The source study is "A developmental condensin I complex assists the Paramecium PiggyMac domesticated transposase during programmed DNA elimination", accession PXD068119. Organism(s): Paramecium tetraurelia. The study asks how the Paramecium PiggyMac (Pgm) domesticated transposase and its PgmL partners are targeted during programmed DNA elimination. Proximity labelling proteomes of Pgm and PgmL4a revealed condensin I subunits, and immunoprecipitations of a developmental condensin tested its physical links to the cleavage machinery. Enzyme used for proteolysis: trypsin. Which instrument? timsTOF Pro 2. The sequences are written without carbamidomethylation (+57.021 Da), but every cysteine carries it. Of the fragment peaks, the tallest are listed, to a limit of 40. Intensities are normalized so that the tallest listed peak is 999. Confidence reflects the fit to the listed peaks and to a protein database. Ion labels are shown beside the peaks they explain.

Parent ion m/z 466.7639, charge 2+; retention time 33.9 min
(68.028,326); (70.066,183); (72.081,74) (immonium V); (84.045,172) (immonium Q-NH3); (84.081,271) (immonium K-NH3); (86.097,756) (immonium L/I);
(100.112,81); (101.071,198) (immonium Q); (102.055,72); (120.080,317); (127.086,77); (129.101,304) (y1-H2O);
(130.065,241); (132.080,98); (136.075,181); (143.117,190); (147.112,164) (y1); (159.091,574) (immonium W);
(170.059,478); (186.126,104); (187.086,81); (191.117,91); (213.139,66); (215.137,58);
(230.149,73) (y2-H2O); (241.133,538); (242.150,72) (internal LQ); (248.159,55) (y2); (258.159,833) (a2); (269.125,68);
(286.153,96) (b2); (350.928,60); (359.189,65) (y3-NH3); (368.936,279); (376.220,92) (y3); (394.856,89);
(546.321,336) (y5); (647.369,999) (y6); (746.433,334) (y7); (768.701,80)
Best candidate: WVTGLQTK (99%)
Modified residues: none | Precursor error: +0.6 ppm | Matched intensity: 59% | Bond coverage: 6 of 7